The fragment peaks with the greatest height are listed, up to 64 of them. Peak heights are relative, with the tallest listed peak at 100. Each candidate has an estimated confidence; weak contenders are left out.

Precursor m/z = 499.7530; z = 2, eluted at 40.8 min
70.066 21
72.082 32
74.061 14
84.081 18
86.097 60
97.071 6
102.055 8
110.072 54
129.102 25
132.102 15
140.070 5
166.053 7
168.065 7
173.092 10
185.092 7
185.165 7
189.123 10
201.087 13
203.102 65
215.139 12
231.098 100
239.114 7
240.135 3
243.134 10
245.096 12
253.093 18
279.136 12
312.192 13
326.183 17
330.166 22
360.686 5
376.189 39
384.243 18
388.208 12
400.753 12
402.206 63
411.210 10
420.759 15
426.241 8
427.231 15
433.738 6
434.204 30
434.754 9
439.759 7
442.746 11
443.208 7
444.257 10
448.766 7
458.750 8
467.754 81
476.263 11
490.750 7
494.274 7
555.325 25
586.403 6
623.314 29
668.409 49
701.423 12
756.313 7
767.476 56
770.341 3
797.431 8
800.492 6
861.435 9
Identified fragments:
  132.10 y1
  279.14 y2
  376.19 y3
  861.44 y7
  253.09 b2
  494.27 b4
  623.31 b5
  360.69 b6++
  434.20 b7++
  215.14 y2-CH4SO
  312.19 y3-CH4SO
  476.26 b4-H2O
  467.75 parent-CH4SO++
  490.75 parent-H2O++
  70.07 imm(P)
  84.08 imm(K-NH3)
  86.10 imm(L/I)
  102.06 imm(E)
  110.07 imm(H)
Match: HDKIEPM[Oxidation]L
Match confidence: almost certain
Theoretical neutral mass: 997.4903 Da; Precursor error: +1.2 ppm; Taxon: Homo sapiens; Neutral mass: 997.491 Da
Further peaks fit a co-eluting peptide: TEVLKTHGL (2+, m/z 499.29): y2 189.12, b2 231.10, y3 326.18, b3 330.17, y4 427.23, y5 555.33, y6 668.41, y7 767.48

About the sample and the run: Biological source: Homo sapiens. Recorded for this sample: strain: HMy2.C1R transfected with HLA-B*40:02; material: B lymphoblastoid cells; extract: HLA class I-bound peptides (W6/32 immunoaffinity, acid elution). The peptides under study were measured in the absence of a protease digestion step. Instrument: Q Exactive, HCD.